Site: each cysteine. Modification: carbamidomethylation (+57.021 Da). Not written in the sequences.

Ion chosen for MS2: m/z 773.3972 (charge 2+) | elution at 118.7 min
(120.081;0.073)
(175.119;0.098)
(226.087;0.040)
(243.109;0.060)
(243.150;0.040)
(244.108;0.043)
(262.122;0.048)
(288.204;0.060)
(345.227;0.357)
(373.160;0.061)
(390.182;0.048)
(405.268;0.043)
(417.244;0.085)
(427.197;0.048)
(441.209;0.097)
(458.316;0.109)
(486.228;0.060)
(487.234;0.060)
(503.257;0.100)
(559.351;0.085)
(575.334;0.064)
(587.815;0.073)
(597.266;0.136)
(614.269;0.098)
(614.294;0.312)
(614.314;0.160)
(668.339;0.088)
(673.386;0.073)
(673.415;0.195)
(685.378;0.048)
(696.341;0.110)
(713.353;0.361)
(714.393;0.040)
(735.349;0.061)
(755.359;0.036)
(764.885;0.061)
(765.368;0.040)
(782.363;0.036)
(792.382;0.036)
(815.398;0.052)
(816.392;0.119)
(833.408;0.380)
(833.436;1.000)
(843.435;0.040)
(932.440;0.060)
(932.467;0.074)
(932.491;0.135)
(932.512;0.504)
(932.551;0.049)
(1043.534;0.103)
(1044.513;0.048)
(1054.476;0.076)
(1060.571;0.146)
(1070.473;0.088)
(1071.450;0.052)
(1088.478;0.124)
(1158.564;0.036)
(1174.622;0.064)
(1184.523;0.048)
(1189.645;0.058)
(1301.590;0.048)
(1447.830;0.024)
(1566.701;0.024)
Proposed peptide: [Gln->pyro-Glu]-QLFNQVCNTIGLR (prob. 99%)
Modified residues: cyclisation to pyroglutamate on the N-terminus; Chemical formula: C67H108N20O20S; Calculated monoisotopic mass: 1544.7769 Da; Error: +1.9 ppm; Share of listed intensity explained: 56%; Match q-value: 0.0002; Neutral mass: 1544.780 Da
Peak labels:
- 120.081: F immonium
- 175.119: y(1)
- 243.109: int NQ
- 288.204: y(2)
- 345.227: y(3)
- 458.316: y(4)
- 486.228: b(4)
- 559.351: y(5)
- 587.815: y(10)++
- 597.266: b(5)-NH3
- 614.294: b(5)
- 673.386: y(6)
- 696.341: b(6)-NH3
- 713.353: b(6)
- 764.885: precursor-NH3++
- 816.392: y(7)-NH3
- 833.436: y(7)
- 932.491: y(8)
- 1043.534: y(9)-NH3
- 1060.571: y(9)
- 1070.473: b(9)-H2O
- 1071.450: b(9)-NH3
- 1088.478: b(9)
- 1174.622: y(10)
- 1184.523: b(10)-NH3

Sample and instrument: Taxonomy: Fasciola hepatica. Digestion of the proteins employed trypsin.